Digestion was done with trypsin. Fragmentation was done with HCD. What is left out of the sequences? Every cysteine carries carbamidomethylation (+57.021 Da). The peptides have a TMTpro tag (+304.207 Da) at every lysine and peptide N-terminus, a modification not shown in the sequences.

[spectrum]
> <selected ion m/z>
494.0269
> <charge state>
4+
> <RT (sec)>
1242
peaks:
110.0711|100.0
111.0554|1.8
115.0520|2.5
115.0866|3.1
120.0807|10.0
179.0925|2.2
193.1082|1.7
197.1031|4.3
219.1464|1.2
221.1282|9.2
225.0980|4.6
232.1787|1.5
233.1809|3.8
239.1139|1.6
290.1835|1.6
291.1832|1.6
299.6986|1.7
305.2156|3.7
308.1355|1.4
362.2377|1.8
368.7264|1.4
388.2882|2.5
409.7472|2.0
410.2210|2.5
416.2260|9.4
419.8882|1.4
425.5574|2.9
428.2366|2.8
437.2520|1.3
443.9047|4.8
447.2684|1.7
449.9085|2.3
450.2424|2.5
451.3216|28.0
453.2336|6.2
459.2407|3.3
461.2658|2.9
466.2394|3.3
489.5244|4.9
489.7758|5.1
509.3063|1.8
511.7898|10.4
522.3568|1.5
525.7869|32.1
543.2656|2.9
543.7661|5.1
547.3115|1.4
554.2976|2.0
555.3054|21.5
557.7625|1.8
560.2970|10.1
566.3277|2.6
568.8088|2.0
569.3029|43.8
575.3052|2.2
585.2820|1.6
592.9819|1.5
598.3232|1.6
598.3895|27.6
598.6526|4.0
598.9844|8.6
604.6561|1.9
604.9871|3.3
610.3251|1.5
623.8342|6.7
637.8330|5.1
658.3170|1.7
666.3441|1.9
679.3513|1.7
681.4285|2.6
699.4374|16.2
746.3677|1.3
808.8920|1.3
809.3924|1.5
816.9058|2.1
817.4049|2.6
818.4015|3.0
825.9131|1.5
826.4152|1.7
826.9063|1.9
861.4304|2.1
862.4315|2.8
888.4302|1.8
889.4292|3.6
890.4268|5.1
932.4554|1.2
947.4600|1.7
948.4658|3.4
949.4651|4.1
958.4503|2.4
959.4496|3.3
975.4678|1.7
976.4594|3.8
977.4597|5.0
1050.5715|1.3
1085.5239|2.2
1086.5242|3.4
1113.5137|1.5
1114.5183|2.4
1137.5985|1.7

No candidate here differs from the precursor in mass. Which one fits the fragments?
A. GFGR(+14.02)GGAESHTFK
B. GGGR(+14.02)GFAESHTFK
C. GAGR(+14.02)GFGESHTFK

Option: A; peptide: GFGR(+14.02)GGAESHTFK.

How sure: 0.90
Assigned peaks:
451.3216 y1
598.3895 y2
299.6986 y2++
699.4374 y3
362.2377 b1
509.3063 b2
566.3277 b3
368.7264 b4++
461.2658 b7++
1050.5715 b8
525.7869 b8++
1137.5985 b9
569.3029 b9++
637.8330 b10++
425.5574 b10+++
459.2407 b11+++
291.1832 y2-NH3++
681.4285 y3-H2O
409.7472 y4-H2O++
610.3251 y9-H2O++
560.2970 b9-H2O++
679.3513 b11-H2O++
489.5244 p-H2O++++
489.7758 p-NH3++++
115.0520 int GG
197.1031 int SH-CO
225.0980 int SH
239.1139 int HT
110.0711 immonium H
120.0807 immonium F
305.2156 cleaved tag